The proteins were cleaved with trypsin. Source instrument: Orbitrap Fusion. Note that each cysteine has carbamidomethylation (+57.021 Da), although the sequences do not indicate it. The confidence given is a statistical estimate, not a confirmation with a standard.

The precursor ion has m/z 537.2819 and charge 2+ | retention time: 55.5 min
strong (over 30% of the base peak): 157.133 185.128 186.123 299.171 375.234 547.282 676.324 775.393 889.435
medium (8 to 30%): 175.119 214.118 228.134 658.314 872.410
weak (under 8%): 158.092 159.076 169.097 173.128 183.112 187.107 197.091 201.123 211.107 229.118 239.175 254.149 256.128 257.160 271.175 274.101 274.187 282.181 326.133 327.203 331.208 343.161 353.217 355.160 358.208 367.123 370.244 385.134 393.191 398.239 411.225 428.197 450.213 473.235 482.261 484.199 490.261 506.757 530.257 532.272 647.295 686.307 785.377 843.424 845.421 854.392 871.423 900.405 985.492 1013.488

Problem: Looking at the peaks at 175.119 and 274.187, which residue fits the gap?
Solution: The gap amounts to 99.068; the matching residue is valine (V) at residue mass 99.068.

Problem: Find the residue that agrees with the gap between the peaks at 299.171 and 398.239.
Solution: Between the peaks lies a gap of 99.068, matching valine (V), for which the residue mass is 99.068.

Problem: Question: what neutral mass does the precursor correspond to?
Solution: The expression (m/z − 1.00728) × 2 evaluates to 1072.549 Da.

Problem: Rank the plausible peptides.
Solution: ALNVEGDTVR [secure, 99%]

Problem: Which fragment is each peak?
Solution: 157.133 a2; 158.092 y1-NH3; 173.128 TV-CO internal; 175.119 y1; 183.112 TV-H2O internal; 185.128 b2; 186.123 NV-CO internal; 201.123 TV internal; 211.107 VE-H2O internal; 214.118 NV internal; 228.134 LN internal; 229.118 VE internal; 257.160 y2-NH3; 271.175 a3; 274.101 GDT internal; 274.187 y2; 299.171 b3; 327.203 LNV internal; 343.161 NVE internal; 358.208 y3-NH3; 370.244 a4; 375.234 y3; 398.239 b4; 473.235 y4-NH3; 490.261 y4; 530.257 y5-NH3; 547.282 y5; 658.314 y6-H2O; 676.324 y6; 775.393 y7; 871.423 y8-H2O; 872.410 y8-NH3; 889.435 y8; 985.492 y9-NH3

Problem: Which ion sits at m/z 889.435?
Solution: m/z 889.435 is due to y8, that is, the last 8 residues (NVEGDTVR), charge 1+.

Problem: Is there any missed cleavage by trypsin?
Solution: No.